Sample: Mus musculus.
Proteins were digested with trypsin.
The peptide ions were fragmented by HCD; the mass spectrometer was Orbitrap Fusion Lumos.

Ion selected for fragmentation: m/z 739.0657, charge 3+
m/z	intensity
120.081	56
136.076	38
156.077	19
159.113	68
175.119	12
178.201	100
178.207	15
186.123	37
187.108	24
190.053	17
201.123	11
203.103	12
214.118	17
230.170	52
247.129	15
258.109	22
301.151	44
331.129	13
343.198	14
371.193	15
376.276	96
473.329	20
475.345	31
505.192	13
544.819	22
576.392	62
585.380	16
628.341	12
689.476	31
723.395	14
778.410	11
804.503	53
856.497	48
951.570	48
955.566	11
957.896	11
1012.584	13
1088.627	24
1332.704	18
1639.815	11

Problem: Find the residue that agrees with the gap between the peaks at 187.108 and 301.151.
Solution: Observed 114.043, residue mass 114.043, matched to asparagine (N).

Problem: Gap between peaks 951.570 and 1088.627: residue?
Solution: Gap 137.057: histidine (H), residue mass 137.059.

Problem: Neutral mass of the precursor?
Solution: First m/z − 1.00728, then × 3: 2214.175 Da.

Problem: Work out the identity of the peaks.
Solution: 376.276 [y1] | 475.345 [y2] | 576.392 [y3] | 689.476 [y4] | 804.503 [y5] | 951.570 [y6] | 1088.627 [y7] | 544.819 [y7^2+] | 1332.704 [y9] | 723.395 [y10^2+] | 187.108 [b2] | 301.151 [b3] | 159.113 [a2] | 186.123 [internal VN-28] | 201.123 [internal TV] | 214.118 [internal VN] | 258.109 [internal AEG] | 371.193 [internal AEGL] | 120.081 [imm. F] | 230.170 [cleaved tag]

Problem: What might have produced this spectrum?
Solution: SVNVAEGLIEDHFDITVK(tmt), probability 99%

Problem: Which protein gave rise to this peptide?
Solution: Endoplasmic reticulum aminopeptidase 1 (Erap1, Q9EQH2), residues 213 to 230; number of other genes with the same peptide: 1.

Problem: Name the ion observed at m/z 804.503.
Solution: m/z 804.503 corresponds to y5, i.e. the last 5 residues (DITVK), charge 1+.

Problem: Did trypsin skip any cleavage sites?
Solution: Zero missed sites.

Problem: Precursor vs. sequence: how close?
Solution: Referenced to the computed m/z of 739.0651, the error is +0.8 ppm.